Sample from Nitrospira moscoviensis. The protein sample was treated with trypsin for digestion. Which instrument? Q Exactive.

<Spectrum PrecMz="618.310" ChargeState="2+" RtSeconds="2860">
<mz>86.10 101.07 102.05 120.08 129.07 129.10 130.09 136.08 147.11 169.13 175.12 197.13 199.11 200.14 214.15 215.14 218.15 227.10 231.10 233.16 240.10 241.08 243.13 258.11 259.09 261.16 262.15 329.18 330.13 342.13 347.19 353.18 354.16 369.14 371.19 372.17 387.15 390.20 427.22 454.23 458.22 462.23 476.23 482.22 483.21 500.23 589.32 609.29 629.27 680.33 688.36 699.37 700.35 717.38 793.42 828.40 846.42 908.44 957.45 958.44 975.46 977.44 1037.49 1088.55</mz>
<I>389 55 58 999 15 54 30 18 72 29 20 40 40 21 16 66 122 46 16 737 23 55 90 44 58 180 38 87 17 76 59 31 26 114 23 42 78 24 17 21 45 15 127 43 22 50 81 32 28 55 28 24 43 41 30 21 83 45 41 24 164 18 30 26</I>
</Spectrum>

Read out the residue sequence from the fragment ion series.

Neutral precursor mass: 1234.605 Da, from m/z 618.310 at charge 2+.

Here is the y series, read from the C-terminus and starting from water plus a proton (19.018):
y1 147.11: +128.09 = K
y2 218.15: +71.04 = A
y3 347.19: +129.04 = E
y4 476.23: +129.04 = E
y5 589.32: +113.09 = L/I
y6 717.38: +128.06 = Q
y7 846.42: +129.04 = E
y8 975.46: +129.04 = E
y9 1088.55: +113.09 = L/I
Remaining mass between the last y ion and MH+: 147.06 = F

b ladder from the N-terminus, baseline proton = 1.007:
b2 261.16: +260.15 = a gap consistent with F + L/I
b3 390.20: +129.04 = E

Peptide matched to the spectrum: FLEEQIEEAK, computed mass 1234.608 Da. These steps cannot tell L from I.

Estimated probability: 99%
Identified fragments: 86.10 L/I immonium, 101.07 Q immonium, 102.05 E immonium, 120.08 F immonium, 129.10 y1-H2O, 130.09 y1-NH3, 147.11 y1, 200.14 y2-H2O, 215.14 int(LE-CO), 218.15 y2, 231.10 int(EE-CO), 233.16 a2, 240.10 int(EQ-H2O), 241.08 int(EE-H2O), 243.13 int(LE), 258.11 int(EQ), 259.09 int(EE), 261.16 b2, 329.18 y3-H2O, 330.13 int(EEA), 347.19 y3, 353.18 int(EQI-H2O), 354.16 int(LEE-H2O), 369.14 int(EEQ-H2O), 371.19 int(EQI), 372.17 int(LEE), 387.15 int(EEQ), 390.20 b3, 458.22 y4-H2O, 476.23 y4, 500.23 int(LEEQ), 589.32 y5, 699.37 y6-H2O, 700.35 y6-NH3, 717.38 y6, 828.40 y7-H2O, 846.42 y7, 957.45 y8-H2O, 958.44 y8-NH3, 975.46 y8, 1088.55 y9
Likely co-fragmented peptide: VPEDIAFAESR (2+), giving 175.12 y1, 197.13 b2, 262.15 y2, 462.23 y4, 609.29 y5, 680.33 y6, 793.42 y7, 908.44 y8, 1037.49 y9